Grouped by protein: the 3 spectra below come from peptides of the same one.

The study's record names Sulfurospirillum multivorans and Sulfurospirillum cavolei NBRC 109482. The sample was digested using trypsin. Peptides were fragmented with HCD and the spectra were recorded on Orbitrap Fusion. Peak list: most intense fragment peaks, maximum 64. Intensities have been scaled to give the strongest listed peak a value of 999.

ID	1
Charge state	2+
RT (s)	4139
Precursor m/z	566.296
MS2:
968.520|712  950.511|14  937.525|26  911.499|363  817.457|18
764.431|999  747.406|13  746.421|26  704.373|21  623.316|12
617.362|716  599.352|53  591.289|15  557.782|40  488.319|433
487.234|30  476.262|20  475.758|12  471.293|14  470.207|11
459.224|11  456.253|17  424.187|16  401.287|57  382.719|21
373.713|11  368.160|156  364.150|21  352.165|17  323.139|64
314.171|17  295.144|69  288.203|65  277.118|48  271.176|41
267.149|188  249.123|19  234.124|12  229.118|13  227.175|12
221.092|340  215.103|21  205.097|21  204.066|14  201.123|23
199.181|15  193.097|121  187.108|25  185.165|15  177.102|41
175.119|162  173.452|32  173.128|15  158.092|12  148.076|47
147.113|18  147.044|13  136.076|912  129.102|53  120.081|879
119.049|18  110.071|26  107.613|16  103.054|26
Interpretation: YGFFESIIR
Estimated confidence: very high, 99%
Labelled peaks: 120.081 [immonium F], 136.076 [immonium Y], 158.092 [y(1)-NH3], 173.128 [int. SI-CO], 175.119 [y(1)], 177.102 [int. GF-CO], 193.097 [a(2)], 199.181 [int. II-CO], 201.123 [int. SI], 205.097 [int. GF], 221.092 [b(2)], 227.175 [int. II], 249.123 [int. FE-CO], 267.149 [int. FF-CO], 271.176 [y(2)-NH3], 277.118 [int. FE], 288.203 [y(2)], 295.144 [int. FF], 352.165 [int. GFF], 364.150 [int. FES], 368.160 [b(3)], 373.713 [y(6)-H2O^2+], 382.719 [y(6)^2+], 401.287 [y(3)], 424.187 [int. FFE], 456.253 [y(7)^2+], 471.293 [y(4)-NH3], 475.758 [y(8)-H2O^2+], 488.319 [y(4)], 557.782 [precursor-NH3^2+], 599.352 [y(5)-H2O], 617.362 [y(5)], 746.421 [y(6)-H2O], 747.406 [y(6)-NH3], 764.431 [y(6)], 911.499 [y(7)], 950.511 [y(8)-H2O], 968.520 [y(8)]

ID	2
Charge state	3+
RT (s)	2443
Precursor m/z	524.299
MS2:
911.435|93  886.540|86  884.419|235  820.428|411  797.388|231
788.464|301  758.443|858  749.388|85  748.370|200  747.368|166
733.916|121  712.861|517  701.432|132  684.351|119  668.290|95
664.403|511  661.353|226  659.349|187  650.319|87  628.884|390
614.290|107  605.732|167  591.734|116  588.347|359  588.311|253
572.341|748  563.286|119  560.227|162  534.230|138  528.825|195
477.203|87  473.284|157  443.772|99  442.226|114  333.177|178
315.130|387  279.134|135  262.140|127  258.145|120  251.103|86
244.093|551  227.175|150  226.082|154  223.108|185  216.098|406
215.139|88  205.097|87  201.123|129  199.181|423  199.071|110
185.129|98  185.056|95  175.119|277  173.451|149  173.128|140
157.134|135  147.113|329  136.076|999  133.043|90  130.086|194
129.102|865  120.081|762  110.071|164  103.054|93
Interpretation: NEAISGLKPHHIVR
Estimated confidence: very high, 99%
Labelled peaks: 110.071 [immonium H], 175.119 [y(1)], 216.098 [a(2)], 226.082 [b(2)-H2O], 244.093 [b(2)], 258.145 [int. ISG], 315.130 [b(3)], 443.772 [y(7)^2+], 528.825 [y(9)^2+], 572.341 [y(10)^2+], 628.884 [y(11)^2+], 664.403 [y(12)^2+], 758.443 [y(6)], 886.540 [y(7)]

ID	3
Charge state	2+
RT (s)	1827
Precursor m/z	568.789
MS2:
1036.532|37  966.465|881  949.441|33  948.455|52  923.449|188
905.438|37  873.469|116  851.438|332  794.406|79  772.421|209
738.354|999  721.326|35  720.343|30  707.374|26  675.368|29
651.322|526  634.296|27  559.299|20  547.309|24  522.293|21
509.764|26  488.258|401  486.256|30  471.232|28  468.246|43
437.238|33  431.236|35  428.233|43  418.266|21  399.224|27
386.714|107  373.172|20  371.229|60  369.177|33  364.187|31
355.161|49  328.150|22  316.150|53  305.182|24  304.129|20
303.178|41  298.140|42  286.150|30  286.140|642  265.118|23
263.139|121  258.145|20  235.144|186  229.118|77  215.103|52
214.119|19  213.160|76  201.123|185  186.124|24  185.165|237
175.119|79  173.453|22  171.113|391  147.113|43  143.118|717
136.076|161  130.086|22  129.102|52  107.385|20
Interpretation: AVDLSYGQQR
Estimated confidence: very high, 99%
Labelled peaks: 136.076 [immonium Y], 143.118 [a(2)], 171.113 [b(2)], 175.119 [y(1)], 201.123 [int. LS], 215.103 [int. VD], 229.118 [int. DL], 258.145 [a(3)], 286.140 [b(3)], 286.150 [y(2)-NH3], 298.140 [int. DLS-H2O], 303.178 [y(2)], 316.150 [int. DLS], 371.229 [a(4)], 399.224 [b(4)], 431.236 [y(3)], 468.246 [b(5)-H2O], 471.232 [y(4)-NH3], 486.256 [b(5)], 488.258 [y(4)], 634.296 [y(5)-NH3], 651.322 [y(5)], 720.343 [y(6)-H2O], 721.326 [y(6)-NH3], 738.354 [y(6)], 851.438 [y(7)], 948.455 [y(8)-H2O], 949.441 [y(8)-NH3], 966.465 [y(8)]
Further peaks fit a co-eluting peptide: VYTPQEISAK, charge 2, m/z 568.30; its peaks: 147.113 [y(1)], 263.139 [b(2)], 305.182 [y(3)], 364.187 [b(3)], 418.266 [y(4)], 547.309 [y(5)], 675.368 [y(6)], 772.421 [y(7)], 873.469 [y(8)], 1036.532 [y(9)]

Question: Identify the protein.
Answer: Amino acid ABC transporter, ATP-binding protein LivG-like (SMUL_0642, A0AA86ALP4, Sulfurospirillum multivorans).

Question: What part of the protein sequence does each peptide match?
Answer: NEAISGLKPHHIVR (63-76), YGFFESIIR (108-116), AVDLSYGQQR (148-157).

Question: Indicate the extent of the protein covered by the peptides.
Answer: The covered part amounts to 33 of 255 residues (13%).